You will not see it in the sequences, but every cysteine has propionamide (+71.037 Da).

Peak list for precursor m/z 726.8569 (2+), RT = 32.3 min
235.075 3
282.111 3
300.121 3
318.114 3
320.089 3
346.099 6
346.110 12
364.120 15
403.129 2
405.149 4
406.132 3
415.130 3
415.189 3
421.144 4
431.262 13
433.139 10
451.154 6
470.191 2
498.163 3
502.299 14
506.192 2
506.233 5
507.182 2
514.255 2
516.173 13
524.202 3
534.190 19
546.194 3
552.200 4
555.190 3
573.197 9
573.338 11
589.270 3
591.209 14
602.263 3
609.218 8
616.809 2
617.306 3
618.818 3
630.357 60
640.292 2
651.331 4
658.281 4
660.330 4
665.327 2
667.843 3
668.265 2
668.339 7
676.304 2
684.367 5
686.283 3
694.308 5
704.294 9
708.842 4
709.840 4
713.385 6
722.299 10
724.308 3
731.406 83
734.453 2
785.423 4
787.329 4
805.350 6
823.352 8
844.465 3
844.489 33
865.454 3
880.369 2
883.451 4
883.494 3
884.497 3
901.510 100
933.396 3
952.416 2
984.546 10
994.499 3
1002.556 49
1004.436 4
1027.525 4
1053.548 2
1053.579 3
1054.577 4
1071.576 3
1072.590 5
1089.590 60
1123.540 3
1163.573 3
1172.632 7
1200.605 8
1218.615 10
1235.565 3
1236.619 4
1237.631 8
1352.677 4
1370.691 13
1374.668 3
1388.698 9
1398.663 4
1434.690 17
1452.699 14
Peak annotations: y4 (431.262), y5 (502.299), y6 (573.338), y7 (630.357), y8 (731.406), y9 (844.489), y10 (901.510), y11 (1002.556), y12 (1089.590), y13 (1236.619), y13^2 (618.818), b3 (364.120), b4 (451.154), b5 (552.200), b6 (609.218), b7 (722.299), b8 (823.352), b9 (880.369), b13 (1235.565), y10-18 (883.494), y11-18 (984.546), y12-18 (1071.576), y13-64 (1172.632), y13-18 (1218.615), y14-18^2 (660.330), b3-64 (300.121), b3-18 (346.110), b4-18 (433.139), b5-18 (534.190), b6-18 (591.209), b7-18 (704.294), b10-18 (933.396), b11-18 (1004.436), a5 (524.202), a7 (694.308), prec (1452.699), internal-M(+15.99)S (235.075), y10-18+i (884.497)
Leading candidate: DTM(+15.99)STGLTGAANVAK, probability 0.99
Intensity explained: 71%
Protein's organism: Homo sapiens
Observed mass: 1451.699 Da
Residues the ladder does not order: D1-T2, N12-V13, A14-K15

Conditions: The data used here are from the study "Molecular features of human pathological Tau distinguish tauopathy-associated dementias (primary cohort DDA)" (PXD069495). The sample is from Homo sapiens. Conditions of this sample: material: cerebral cortex; clinical group: Alzheimer disease; extract: sarkosyl-insoluble fraction. Enzyme: trypsin. Instrument: timsTOF Pro.